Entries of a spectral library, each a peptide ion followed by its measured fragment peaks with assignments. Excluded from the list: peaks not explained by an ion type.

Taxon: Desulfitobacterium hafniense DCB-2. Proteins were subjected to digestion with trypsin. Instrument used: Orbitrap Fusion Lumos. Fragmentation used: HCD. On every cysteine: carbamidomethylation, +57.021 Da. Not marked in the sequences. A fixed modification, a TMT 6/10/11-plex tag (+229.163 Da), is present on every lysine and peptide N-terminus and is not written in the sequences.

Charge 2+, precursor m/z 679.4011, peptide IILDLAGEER
102.055 4 "E immonium", 112.087 3 "R-NH3 immonium", 158.093 11 "y1-NH3", 159.077 3 "internal GE-CO", 175.120 48 "y1", 185.129 4 "internal LA", 187.072 7 "internal GE", 199.181 4 "internal IL-CO", 227.176 4 "internal IL", 229.119 5 "internal LD",
230.171 87 "intact tag", 258.110 3 "internal AGE", 287.136 11 "y2-NH3", 300.157 3 "internal DLA", 304.163 50 "y2", 315.261 39 "a1", 316.115 3 "internal GEE", 342.204 15 "internal ILD", 343.256 52 "b1", 387.153 3 "internal AGEE",
413.242 4 "internal LDLA", 428.346 6 "a2", 455.289 3 "internal ILDL", 456.341 33 "b2", 473.201 7 "y4-NH3", 490.228 8 "y4", 544.239 5 "y5-NH3", 561.266 9 "y5", 569.426 15 "b3", 657.324 5 "y6-NH3",
670.397 3 "prec-H2O++", 674.350 93 "y6", 684.453 100 "b4", 769.543 4 "a5", 772.351 4 "y7-NH3", 789.377 17 "y7", 797.538 29 "b5", 868.575 16 "b6", 902.462 24 "y8", 925.597 17 "b7",
1015.546 50 "y9", 1026.645 5 "a8", 1054.640 14 "b8"
Match confidence: 99%

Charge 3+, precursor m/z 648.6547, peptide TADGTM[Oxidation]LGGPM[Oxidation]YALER
175.120 34 "y1", 212.104 4 "internal GGP", 230.171 16 "intact tag", 245.097 10 "internal PM[Oxidation]", 287.137 6 "y2-NH3", 303.225 4 "a1", 304.163 11 "y2", 331.220 12 "b1", 402.258 18 "b2", 416.224 8 "y7-CH4SO++",
417.248 15 "y3", 448.223 14 "y7++", 488.286 26 "y4", 517.285 52 "b3", 574.307 34 "b4", 634.323 4 "y5-NH3", 651.350 47 "y5", 657.345 100 "b5-H2O", 675.355 69 "b5", 734.388 22 "y6-CH4SO",
758.393 23 "b6-CH4SO", 798.386 10 "y6", 804.380 5 "b6-H2O", 822.392 39 "b6", 831.441 33 "y7-CH4SO", 871.478 4 "b7-CH4SO", 888.462 39 "y8-CH4SO", 895.439 6 "y7", 928.498 7 "b8-CH4SO", 945.484 73 "y9-CH4SO",
952.459 6 "y8", 985.521 5 "b9-CH4SO", 992.497 4 "b8", 1009.483 14 "y9", 1049.520 6 "b9", 1058.569 21 "y10-CH4SO"
Match confidence: 99%